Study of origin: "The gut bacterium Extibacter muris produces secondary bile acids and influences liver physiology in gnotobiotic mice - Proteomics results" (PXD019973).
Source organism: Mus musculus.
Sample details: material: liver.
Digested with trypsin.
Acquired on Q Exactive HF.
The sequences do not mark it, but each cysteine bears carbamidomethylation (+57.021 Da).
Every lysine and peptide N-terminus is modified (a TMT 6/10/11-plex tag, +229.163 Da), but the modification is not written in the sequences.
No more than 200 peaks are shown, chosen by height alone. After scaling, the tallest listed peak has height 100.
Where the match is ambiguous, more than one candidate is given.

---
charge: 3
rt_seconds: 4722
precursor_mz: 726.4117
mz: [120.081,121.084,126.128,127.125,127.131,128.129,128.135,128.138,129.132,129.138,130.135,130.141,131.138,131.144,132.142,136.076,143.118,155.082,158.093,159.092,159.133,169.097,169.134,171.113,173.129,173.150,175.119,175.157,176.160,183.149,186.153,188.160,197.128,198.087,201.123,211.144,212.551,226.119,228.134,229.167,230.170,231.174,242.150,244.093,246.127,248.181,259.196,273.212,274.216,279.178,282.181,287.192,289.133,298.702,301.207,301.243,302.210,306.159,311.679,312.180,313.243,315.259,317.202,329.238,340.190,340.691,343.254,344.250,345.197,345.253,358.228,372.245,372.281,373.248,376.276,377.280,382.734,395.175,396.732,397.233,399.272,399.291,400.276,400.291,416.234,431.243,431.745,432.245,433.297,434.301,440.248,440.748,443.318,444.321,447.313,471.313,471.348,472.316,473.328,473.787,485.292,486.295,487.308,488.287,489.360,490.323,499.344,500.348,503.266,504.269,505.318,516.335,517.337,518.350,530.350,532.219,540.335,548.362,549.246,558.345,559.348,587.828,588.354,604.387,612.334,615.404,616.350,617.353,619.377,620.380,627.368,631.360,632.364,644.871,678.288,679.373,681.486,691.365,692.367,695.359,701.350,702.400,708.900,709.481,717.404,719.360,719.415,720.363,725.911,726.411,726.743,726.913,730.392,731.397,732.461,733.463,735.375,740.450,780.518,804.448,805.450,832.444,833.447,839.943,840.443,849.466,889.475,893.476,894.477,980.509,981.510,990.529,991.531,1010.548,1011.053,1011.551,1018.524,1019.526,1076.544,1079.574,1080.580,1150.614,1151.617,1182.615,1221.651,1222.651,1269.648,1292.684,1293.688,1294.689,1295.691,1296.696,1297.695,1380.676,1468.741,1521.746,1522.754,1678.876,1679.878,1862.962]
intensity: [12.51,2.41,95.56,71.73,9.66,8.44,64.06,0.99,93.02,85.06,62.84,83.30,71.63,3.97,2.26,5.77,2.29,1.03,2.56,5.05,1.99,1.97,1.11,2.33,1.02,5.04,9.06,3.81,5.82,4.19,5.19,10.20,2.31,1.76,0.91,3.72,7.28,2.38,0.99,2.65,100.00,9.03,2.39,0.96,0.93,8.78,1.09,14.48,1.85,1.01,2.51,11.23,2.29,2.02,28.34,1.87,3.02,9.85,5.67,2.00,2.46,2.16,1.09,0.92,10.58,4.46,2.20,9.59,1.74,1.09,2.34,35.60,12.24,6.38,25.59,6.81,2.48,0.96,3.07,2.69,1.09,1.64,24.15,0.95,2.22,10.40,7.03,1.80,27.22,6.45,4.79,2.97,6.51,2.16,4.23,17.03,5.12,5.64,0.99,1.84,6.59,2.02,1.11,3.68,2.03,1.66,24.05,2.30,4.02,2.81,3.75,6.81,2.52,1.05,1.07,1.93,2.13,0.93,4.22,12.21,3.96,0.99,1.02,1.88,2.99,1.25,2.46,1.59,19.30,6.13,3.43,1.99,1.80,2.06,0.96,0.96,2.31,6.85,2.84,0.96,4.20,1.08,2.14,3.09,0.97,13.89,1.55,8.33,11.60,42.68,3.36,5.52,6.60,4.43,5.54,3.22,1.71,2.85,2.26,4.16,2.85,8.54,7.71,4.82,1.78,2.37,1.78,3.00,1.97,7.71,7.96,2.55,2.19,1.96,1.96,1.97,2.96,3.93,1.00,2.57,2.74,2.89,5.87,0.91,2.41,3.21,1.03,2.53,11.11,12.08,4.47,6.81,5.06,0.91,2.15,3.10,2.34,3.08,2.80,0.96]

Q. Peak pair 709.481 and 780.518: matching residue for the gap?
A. Observed difference: 71.037. Matching residue: alanine (A). Residue mass: 71.037.

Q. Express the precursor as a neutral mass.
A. Neutral mass = 3 × (m/z − 1.00728) = 2176.213 Da.

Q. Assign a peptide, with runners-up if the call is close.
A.
  GIVPLAQSFKENEMR [near certain, 99%]

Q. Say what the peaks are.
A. 120.081 [imm. F] | 121.084 [imm. F 13C] | 126.128 [reporter] | 127.125 [reporter] | 127.131 [reporter] | 128.129 [reporter] | 128.135 [reporter] | 128.138 [reporter] | 129.132 [reporter] | 129.138 [reporter] | 130.135 [reporter] | 130.141 [reporter] | 131.138 [reporter] | 131.144 [reporter] | 132.142 [reporter 13C] | 158.093 [y1-NH3] | 175.119 [y1] | 230.170 [tag ion] | 231.174 [tag ion 13C] | 259.196 [a1] | 287.192 [b1] | 289.133 [y2-NH3] | 306.159 [y2] | 372.281 [a2] | 400.276 [b2] | 471.348 [a3] | 499.344 [b3] | 500.348 [b3 13C] | 532.219 [y4-NH3] | 549.246 [y4] | 678.288 [y5] | 681.486 [a5] | 709.481 [b5] | 726.411 [p³⁺] | 726.743 [p³⁺ 13C] | 780.518 [b6] | 839.943 [y12²⁺] | 840.443 [y12²⁺ 13C] | 889.475 [y13²⁺] | 1018.524 [y6-NH3] | 1182.615 [y7] | 1269.648 [y8] | 1380.676 [y9-NH3] | 1468.741 [y10] | 1678.876 [y12] | 1679.878 [y12 13C]
Looks chimeric with: DASINPPMCLQDVEK/3 at m/z 725.71, with 376.276 [y1] | 416.234 [b2] | 503.266 [b3] | 505.318 [y2] | 604.387 [y3] | 616.350 [b4] | 719.415 [y4] | 730.392 [b5]